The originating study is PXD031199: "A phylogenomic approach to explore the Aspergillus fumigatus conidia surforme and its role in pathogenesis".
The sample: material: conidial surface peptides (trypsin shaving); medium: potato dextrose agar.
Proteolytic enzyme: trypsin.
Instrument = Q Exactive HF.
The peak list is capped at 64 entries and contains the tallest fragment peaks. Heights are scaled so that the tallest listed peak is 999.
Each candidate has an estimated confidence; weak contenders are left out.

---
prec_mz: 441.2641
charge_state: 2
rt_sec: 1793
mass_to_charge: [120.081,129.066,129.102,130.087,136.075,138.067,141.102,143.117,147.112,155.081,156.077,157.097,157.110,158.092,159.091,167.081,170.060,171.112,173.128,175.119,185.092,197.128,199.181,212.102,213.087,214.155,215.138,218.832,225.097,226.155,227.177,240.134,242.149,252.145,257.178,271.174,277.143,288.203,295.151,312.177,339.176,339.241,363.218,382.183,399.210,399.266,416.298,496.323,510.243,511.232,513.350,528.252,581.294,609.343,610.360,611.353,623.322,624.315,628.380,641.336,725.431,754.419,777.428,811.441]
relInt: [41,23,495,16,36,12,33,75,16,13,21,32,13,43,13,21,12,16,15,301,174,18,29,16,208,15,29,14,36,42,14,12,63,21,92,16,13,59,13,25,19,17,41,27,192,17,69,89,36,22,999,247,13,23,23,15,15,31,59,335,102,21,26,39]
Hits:
- GVPDPKIR (99%)
Modified residues: none
Chemical formula: C39H68N12O11
Error: +0.7 ppm
Bond coverage: 6 of 7
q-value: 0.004
Precursor neutral mass: 880.514 Da
Order not fixed by the main ion series: G1-V2
Assigned peaks: 129.102 (a2), 157.097 (b2), 157.110 (y1-H2O), 158.092 (y1-NH3), 175.119 (y1), 185.092 (internal PD-CO), 197.128 (internal VP), 213.087 (internal PD), 226.155 (a3), 257.178 (y4 2+), 271.174 (y2-NH3), 288.203 (y2), 339.241 (internal PKI), 363.218 (y6 2+), 416.298 (y3), 496.323 (y4-NH3), 513.350 (y4), 611.353 (y5-NH3), 628.380 (y5), 725.431 (y6)